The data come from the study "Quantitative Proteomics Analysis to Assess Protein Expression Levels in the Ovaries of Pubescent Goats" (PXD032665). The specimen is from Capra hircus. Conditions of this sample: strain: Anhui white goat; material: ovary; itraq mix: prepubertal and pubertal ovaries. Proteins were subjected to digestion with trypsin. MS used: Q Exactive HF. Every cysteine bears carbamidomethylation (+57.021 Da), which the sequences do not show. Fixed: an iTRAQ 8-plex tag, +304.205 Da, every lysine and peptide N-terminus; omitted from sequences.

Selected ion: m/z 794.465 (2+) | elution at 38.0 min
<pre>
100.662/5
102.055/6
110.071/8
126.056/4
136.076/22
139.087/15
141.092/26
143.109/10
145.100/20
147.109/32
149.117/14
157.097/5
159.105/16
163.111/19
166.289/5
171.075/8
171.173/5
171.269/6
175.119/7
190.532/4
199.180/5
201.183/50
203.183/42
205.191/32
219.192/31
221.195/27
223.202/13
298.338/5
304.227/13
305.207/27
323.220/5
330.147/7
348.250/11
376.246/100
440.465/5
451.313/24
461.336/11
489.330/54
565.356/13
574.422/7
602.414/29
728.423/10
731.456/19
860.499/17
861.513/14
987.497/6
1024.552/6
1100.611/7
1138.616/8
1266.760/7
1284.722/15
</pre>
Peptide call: ALLEEYNK
Confidence in the match: confident, 99%
Formula: C58[13C]14H118N16[15N]2O21
Matched intensity: 38%
Bond coverage: 7 of 7
From protein: Dynactin subunit 3 (DCTN3, A0A452ENA9)
Precursor neutral mass: 1586.915 Da
Residues the ladder does not order: none
Fragment annotation: 376.246 is b1 | 489.330 is b2 | 602.414 is b3 | 451.313 is y1 | 136.076 is Imm-Y | 731.456 is b4 | 860.499 is b5 | 565.356 is y2 | 348.250 is a1 | 461.336 is a2 | 728.423 is y3 | 574.422 is a3 | 102.055 is Imm-E